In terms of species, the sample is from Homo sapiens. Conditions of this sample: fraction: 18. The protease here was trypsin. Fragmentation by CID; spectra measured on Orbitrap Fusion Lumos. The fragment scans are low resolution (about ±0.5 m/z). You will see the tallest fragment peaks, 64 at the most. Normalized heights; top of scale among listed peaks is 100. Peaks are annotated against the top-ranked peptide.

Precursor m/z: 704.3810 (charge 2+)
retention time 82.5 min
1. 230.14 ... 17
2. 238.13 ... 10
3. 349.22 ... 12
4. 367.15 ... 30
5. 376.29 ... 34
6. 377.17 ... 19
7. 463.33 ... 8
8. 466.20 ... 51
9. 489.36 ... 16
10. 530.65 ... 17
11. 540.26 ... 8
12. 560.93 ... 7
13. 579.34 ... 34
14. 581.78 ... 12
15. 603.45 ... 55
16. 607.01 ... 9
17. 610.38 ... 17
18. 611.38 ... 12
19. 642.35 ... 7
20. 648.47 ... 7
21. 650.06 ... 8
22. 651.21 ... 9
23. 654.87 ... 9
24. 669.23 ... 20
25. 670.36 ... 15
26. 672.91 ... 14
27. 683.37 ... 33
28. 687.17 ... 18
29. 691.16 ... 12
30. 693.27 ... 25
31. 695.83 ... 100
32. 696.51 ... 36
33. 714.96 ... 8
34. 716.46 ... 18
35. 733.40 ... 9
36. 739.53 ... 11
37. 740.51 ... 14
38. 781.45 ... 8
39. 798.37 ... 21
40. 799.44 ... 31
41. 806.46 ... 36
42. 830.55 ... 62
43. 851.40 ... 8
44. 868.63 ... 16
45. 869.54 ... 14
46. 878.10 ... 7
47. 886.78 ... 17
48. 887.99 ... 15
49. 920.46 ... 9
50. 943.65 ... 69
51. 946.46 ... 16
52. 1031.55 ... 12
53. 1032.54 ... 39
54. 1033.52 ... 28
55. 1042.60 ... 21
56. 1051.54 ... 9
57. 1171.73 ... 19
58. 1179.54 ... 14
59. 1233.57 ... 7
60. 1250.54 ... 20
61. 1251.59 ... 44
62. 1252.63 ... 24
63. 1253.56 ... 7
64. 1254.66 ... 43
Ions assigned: 376.29 -> y1; 463.33 -> y2; 610.38 -> y3; 739.53 -> y4; 868.63 -> y5; 1031.55 -> y6; 540.26 -> b2; 669.23 -> b3; 798.37 -> b4; 1032.54 -> b6; 851.40 -> y5-NH3; 651.21 -> b3-H2O; 781.45 -> b4-NH3; 349.22 -> a1; 695.83 -> prec-H2O(2+); 1033.52 -> b6 iso1
Peptide: [TMT6plex]-FYEQ[Deamidated]FSK[TMT6plex]
Estimated probability: 0.99
PTMs: a TMT 6/10/11-plex tag on the N-terminus, deamidation on Q4 and a TMT 6/10/11-plex tag on K7
Chemical formula: C62[13C]8H100N10[15N]2O18
Monoisotopic mass: 1406.7488 Da
Backbone bonds with an ion: 6 of 6
Protein: Heat shock protein HSP 90-alpha (HSP90AA1, P07900)
Organism: Homo sapiens
Order taken from the database: none